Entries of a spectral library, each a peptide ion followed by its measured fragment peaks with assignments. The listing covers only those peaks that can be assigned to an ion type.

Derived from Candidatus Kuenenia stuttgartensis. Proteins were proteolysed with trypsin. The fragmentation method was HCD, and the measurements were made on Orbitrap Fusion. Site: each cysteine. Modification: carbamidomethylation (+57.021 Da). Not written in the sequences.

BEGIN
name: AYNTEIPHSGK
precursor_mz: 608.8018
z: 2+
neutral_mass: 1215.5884
(129.103 | 8) (y1-H2O)
(136.076 | 36) (Imm-Y)
(147.114 | 9) (y1)
(207.114 | 68) (a2)
(216.099 | 11) (internal-NT)
(235.109 | 21) (b2)
(235.120 | 11) (internal-PH)
(278.115 | 8) (internal-YN)
(291.168 | 20) (y3)
(321.157 | 24) (a3)
(349.152 | 46) (b3)
(428.227 | 12) (y4)
(482.748 | 11) (y9-H2O++)
(507.270 | 11) (y5-H2O)
(525.281 | 100) (y5)
(561.233 | 6) (b5-H2O)
(638.366 | 23) (y6)
(749.397 | 5) (y7-H2O)
(767.408 | 20) (y7)
(868.456 | 27) (y8)
(964.489 | 9) (y9-H2O)
(965.473 | 11) (y9-NH3)
(982.501 | 35) (y9)
END
P(correct): 99%

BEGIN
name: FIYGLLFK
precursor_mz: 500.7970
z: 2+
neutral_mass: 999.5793
(120.082 | 80) (Imm-F)
(129.103 | 9) (y1-H2O)
(136.076 | 11) (Imm-Y)
(147.114 | 7) (y1)
(221.093 | 7) (internal-YG)
(233.166 | 100) (a2)
(261.161 | 12) (b2)
(284.198 | 11) (internal-GLL)
(294.183 | 31) (y2)
(334.178 | 32) (internal-IYG)
(407.267 | 17) (y3)
(447.262 | 9) (internal-IYGL)
(481.247 | 7) (b4)
(520.352 | 5) (y4)
(566.337 | 8) (a5)
(577.374 | 18) (y5)
(594.332 | 5) (b5)
(740.438 | 83) (y6)
(853.523 | 11) (y7)
END
P(correct): 99%

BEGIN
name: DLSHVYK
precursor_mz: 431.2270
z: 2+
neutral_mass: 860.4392
(129.103 | 18) (y1-H2O)
(130.087 | 10) (y1-NH3)
(136.076 | 4) (Imm-Y)
(147.114 | 15) (y1)
(197.104 | 2) (internal-SH-CO)
(201.124 | 100) (a2)
(209.141 | 3) (internal-HV-CO)
(211.109 | 2) (b2-H2O)
(225.099 | 22) (internal-SH)
(229.119 | 10) (b2)
(237.136 | 6) (internal-HV)
(273.657 | 3) (y4++)
(292.167 | 1) (y2-H2O)
(306.158 | 3) (internal-SHV-H2O)
(310.178 | 10) (y2)
(317.173 | 5) (y5++)
(324.168 | 29) (internal-SHV)
(338.184 | 2) (internal-LSH)
(373.715 | 3) (y6++)
(400.200 | 1) (internal-HVY)
(409.246 | 10) (y3)
(425.217 | 3) (a4)
(435.201 | 4) (b4-H2O)
(437.253 | 1) (internal-LSHV)
(453.212 | 8) (b4)
(487.232 | 5) (internal-SHVY)
(524.285 | 3) (a5)
(546.306 | 5) (y4)
(552.281 | 5) (b5)
(633.338 | 23) (y5)
END
P(correct): 99%

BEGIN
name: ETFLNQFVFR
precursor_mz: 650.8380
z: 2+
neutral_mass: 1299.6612
(120.082 | 46) (Imm-F)
(175.120 | 14) (y1)
(203.104 | 10) (a2)
(213.088 | 22) (b2-H2O)
(221.130 | 5) (internal-TF-CO)
(228.136 | 3) (internal-LN)
(231.099 | 8) (b2)
(233.166 | 12) (internal-FL-CO)
(243.110 | 4) (internal-NQ)
(249.125 | 3) (internal-TF)
(261.161 | 4) (internal-FL)
(305.162 | 4) (y2-NH3)
(322.189 | 22) (y2)
(360.157 | 21) (b3-H2O)
(375.204 | 3) (internal-FLN)
(378.168 | 7) (b3)
(390.179 | 3) (internal-NQF)
(421.258 | 16) (y3)
(473.242 | 3) (b4-H2O)
(568.327 | 27) (y4)
(679.359 | 5) (y5-NH3)
(696.386 | 29) (y5)
(715.345 | 3) (b6-H2O)
(793.403 | 16) (y6-NH3)
(810.430 | 100) (y6)
(906.488 | 6) (y7-NH3)
(923.515 | 50) (y7)
(1070.583 | 34) (y8)
END
P(correct): 99%

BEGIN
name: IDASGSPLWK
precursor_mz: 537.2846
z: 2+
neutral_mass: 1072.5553
(129.103 | 10) (y1-H2O)
(147.114 | 11) (y1)
(159.078 | 8) (internal-AS)
(201.125 | 49) (a2)
(229.120 | 91) (b2)
(300.157 | 11) (b3)
(333.194 | 32) (y2)
(355.200 | 8) (internal-GSPL)
(397.225 | 7) (internal-PLW)
(543.332 | 53) (y4)
(630.365 | 9) (y5)
(687.387 | 40) (y6)
(774.419 | 55) (y7)
(827.446 | 8) (y8-H2O)
(845.457 | 100) (y8)
(942.474 | 12) (y9-H2O)
(960.484 | 90) (y9)
END
P(correct): 99%